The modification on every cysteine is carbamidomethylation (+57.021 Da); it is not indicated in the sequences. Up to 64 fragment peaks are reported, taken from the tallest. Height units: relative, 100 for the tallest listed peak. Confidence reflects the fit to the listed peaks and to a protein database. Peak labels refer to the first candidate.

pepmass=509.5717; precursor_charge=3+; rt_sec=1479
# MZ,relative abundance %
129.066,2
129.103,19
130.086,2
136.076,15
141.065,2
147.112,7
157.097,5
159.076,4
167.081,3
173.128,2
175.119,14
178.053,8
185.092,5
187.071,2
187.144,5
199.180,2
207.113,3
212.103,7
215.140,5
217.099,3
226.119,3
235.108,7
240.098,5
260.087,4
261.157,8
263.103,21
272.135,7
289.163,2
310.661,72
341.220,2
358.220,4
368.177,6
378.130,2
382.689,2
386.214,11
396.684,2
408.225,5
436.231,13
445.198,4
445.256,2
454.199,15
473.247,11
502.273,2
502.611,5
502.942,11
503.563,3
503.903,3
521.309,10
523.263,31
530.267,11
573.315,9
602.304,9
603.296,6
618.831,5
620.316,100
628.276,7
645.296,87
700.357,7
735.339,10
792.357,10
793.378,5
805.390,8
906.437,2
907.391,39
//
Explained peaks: y1 +R (175.119), y2 +N (289.163), y3 +F (436.231), y4 +S (523.263), y5 +P (620.316), y5++ (310.661), y6 +D (735.339), y6++ (368.177), b4 (386.214), b5 +S (473.247), b6 +G (530.267), b7 +D (645.296), b8 +F (792.357), b8++ (396.684), b9 +D (907.391), b9++ (454.199), y2-NH3 (272.135), y5-H2O (602.304), b9-H2O++ (445.198), a4 (358.220), a6 (502.273), parent-H2O+++ (503.563), internal-GA (129.066), internal-TG-H2O (141.065), internal-PS-CO (157.097), internal-TG (159.076), internal-PS-H2O (167.081), internal-PS (185.092), internal-SF-CO (207.113), internal-SF-H2O (217.099), internal-SF (235.108), internal-SGD (260.087), internal-DF (263.103), internal-DFD (378.130)
Candidates:
- RTGASGDFDPSFNR | near certain
Mods: none
Monoisotopic mass: 1525.6910 Da
Precursor error: +1.5 ppm
Intensity explained: 74%
Cleavages seen: 10 of 13
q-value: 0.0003
Organism: Dictyostelium discoideum
Observed mass: 1525.693 Da

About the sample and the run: The sample was sourced from Dictyostelium discoideum. Proteins were cut into peptides with trypsin. Peptides were fragmented with HCD and the spectra were recorded on Q Exactive Plus.